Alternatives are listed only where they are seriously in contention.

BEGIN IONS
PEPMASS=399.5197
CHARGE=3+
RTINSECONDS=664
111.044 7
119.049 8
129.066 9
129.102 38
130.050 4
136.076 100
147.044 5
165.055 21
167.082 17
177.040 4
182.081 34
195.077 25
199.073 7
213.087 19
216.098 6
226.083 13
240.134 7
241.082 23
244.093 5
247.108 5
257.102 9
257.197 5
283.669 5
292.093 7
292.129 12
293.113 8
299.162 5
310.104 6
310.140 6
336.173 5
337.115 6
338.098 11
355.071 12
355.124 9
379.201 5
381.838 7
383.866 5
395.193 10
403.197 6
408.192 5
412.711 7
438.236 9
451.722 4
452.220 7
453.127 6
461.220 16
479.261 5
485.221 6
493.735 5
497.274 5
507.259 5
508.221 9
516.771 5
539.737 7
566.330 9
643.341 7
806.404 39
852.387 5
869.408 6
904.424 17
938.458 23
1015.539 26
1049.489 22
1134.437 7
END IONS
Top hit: EENEEKKQY
Confidence: confident
Molecular formula: C50H77N13O21
Monoisotopic mass: 1195.5357 Da
Precursor mass error: +1.3 ppm
Matched intensity: 47%
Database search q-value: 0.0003
Source protein: FERM domain-containing protein 6 (FRMD6, Q96NE9)
Position in protein: 338-346
Neutral mass: 1195.537 Da
Stretches of unproven order: none
Ion assignments:
* 136.076 = imm. Y
* 182.081 = y1
* 216.098 = internal EN-CO
* 226.083 = internal EN-H2O
* 241.082 = b2-H2O
* 244.093 = internal EN
* 257.197 = internal KK
* 283.669 = y4++
* 292.129 = y2-H2O
* 293.113 = y2-NH3
* 310.140 = y2
* 355.124 = b3-H2O
* 412.711 = y6++
* 438.236 = y3
* 461.220 = y7-NH3++
* 566.330 = y4
* 806.404 = y6-H2O
* 869.408 = b7-H2O
* 938.458 = y7
* 1049.489 = y8-H2O

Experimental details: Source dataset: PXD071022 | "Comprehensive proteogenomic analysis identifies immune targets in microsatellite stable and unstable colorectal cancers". Organism: Homo sapiens. Sample conditions: material: primary tumor tissue (rectum); clinical group: rectum adenocarcinoma; extract: HLA class I peptides (W6/32 immunoprecipitation). These are peptides measured without any protease digest. Instrument: Orbitrap Ascend.